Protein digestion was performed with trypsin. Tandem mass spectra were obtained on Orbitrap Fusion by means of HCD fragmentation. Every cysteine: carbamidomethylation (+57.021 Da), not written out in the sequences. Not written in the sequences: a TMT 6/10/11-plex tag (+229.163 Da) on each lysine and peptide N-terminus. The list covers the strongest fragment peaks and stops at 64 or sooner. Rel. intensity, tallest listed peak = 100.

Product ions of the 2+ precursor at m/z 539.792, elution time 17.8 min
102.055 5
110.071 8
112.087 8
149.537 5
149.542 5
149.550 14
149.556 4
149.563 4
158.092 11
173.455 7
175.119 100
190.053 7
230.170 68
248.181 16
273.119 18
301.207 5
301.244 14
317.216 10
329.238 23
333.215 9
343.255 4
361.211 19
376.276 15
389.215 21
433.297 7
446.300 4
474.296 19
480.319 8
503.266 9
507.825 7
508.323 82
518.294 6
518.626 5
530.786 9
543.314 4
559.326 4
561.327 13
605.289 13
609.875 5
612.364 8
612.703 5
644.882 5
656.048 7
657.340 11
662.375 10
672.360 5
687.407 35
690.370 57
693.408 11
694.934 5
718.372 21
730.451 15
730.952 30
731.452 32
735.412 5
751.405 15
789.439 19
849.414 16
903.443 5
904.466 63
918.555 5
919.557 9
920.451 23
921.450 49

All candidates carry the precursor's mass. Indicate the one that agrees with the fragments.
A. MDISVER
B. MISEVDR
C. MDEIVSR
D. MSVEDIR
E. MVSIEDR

Answer: B, MISEVDR.

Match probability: 0.99
Interpreted peaks:
mz,ion
175.119,y1+
230.170,cleaved tag
904.466,b6+
690.370,b4+
718.372,y6+
389.215,y3+
789.439,b5+
361.211,b1+
474.296,b2+
273.119,y2-NH3+
561.327,b3+
605.289,y5+
158.092,y1-NH3+
662.375,a4+
530.786,p-H2O++
333.215,a1+
112.087,immonium R-NH3
672.360,b4-H2O+
102.055,immonium E
543.314,b3-H2O+
446.300,a2+